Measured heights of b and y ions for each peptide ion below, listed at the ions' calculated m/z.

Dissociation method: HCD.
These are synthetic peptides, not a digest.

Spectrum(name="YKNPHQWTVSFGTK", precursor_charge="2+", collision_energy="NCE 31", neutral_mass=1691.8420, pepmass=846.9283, mz=np.array([147.113, 248.160, 292.166, 305.182, 406.208, 452.250, 503.261, 527.272, 539.282, 577.791, 595.801, 621.307, 638.351, 640.320, 644.328, 701.349, 723.352, 739.398, 765.397, 768.379, 773.875, 925.478, 954.458, 1053.536, 1055.506, 1154.574, 1190.595, 1241.606, 1287.648, 1388.675, 1401.691, 1445.696]), intensity=np.array([14, 15, 55, 31, 74, 22, 3, 2, 40, 3, 100, 3, 14, 12, 52, 31, 4, 24, 23, 14, 5, 54, 9, 41, 5, 10, 22, 4, 99, 5, 13, 4]), ion=["y1", "y2", "b2", "y3", "b3", "y4", "b4", "y9^2+", "y5", "b9^2+", "y10^2+", "b10^2+", "y6", "b5", "y11^2+", "y12^2+", "b12^2+", "y7", "y13^2+", "b6", "b13^2+", "y8", "b7", "y9", "b8", "b9", "y10", "b10", "y11", "b11", "y12", "b12"])

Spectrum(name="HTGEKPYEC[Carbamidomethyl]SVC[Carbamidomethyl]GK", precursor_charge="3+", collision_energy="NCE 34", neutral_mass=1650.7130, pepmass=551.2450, mz=np.array([147.113, 204.134, 239.114, 325.666, 364.165, 407.198, 425.178, 463.233, 553.273, 595.251, 614.278, 707.310, 710.296, 757.834, 839.339, 1002.402, 1099.455]), intensity=np.array([61, 57, 100, 13, 88, 31, 19, 22, 32, 20, 47, 41, 86, 61, 60, 31, 97]), ion=["y1", "y2", "b2", "b6^2+", "y3", "b7^2+", "b4", "y4", "b5", "b10^2+", "y10^2+", "y12^2+", "y6", "y13^2+", "y7", "y8", "y9"])

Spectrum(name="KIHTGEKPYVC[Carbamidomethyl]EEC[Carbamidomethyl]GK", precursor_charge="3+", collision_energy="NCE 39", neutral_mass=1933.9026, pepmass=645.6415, mz=np.array([147.113, 204.134, 364.165, 379.245, 493.208, 571.236, 622.250, 666.357, 782.281, 794.452, 881.349, 1044.412, 1141.465, 1455.624, 1556.672]), intensity=np.array([36, 42, 85, 14, 29, 14, 30, 9, 100, 12, 50, 27, 62, 7, 8]), ion=["y1", "y2", "y3", "b3", "y4", "y9^2+", "y5", "b6", "y6", "b7", "y7", "y8", "y9", "y12", "y13"])

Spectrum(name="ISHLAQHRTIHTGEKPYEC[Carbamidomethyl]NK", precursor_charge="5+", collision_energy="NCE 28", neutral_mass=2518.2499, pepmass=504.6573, mz=np.array([147.113, 201.123, 338.182, 405.676, 409.189, 421.186, 432.242, 454.875, 469.724, 562.756, 613.280, 690.338, 713.292, 728.032, 810.345]), intensity=np.array([19, 47, 40, 33, 28, 16, 42, 18, 29, 38, 100, 55, 26, 34, 47]), ion=["y1", "b2", "b3", "y6^2+", "y10^3+", "y3", "b11^3+", "y11^3+", "y7^2+", "y9^2+", "y10^2+", "y17^3+", "y5", "y18^3+", "y6"])

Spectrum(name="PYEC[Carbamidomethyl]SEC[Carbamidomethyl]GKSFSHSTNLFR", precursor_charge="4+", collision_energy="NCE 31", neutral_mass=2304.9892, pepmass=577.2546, mz=np.array([175.119, 261.123, 322.187, 390.166, 435.271, 437.730, 481.246, 514.249, 523.875, 550.197, 552.885, 557.263, 586.274, 598.296, 637.229, 639.617, 650.362, 682.632, 690.855, 736.986, 737.394, 766.271, 770.870, 835.391, 874.453, 878.907, 958.923, 961.485, 1023.444, 1195.585]), intensity=np.array([78, 93, 17, 32, 39, 46, 22, 40, 33, 12, 26, 17, 10, 67, 10, 76, 83, 70, 59, 100, 88, 12, 77, 31, 25, 63, 41, 14, 12, 17]), ion=["y1", "b2", "y2", "b3", "y3", "y7^2+", "y8^2+", "y13^3+", "b13^3+", "b4", "b14^3+", "y14^3+", "y15^3+", "y10^2+", "b5", "y16^3+", "y5", "y17^3+", "y12^2+", "y18^3+", "y6", "b6", "y13^2+", "y14^2+", "y7", "y15^2+", "y16^2+", "y8", "y17^2+", "y10"])

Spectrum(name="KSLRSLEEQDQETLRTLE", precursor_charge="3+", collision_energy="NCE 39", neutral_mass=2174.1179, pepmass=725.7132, mz=np.array([148.060, 261.145, 329.218, 407.743, 472.264, 485.319, 518.293, 536.293, 572.352, 593.807, 631.377, 685.436, 732.425, 814.478, 861.468, 907.474, 943.521, 989.526, 1024.019, 1071.579, 1104.553, 1186.606]), intensity=np.array([33, 8, 23, 10, 18, 13, 30, 4, 11, 19, 35, 11, 100, 57, 75, 7, 51, 44, 14, 9, 32, 19]), ion=["y1", "y2", "b3", "b7^2+", "b8^2+", "b4", "y4", "b9^2+", "b5", "b10^2+", "y5", "b6", "y6", "b7", "y7", "b15^2+", "b8", "y8", "y17^2+", "b9", "y9", "b10"])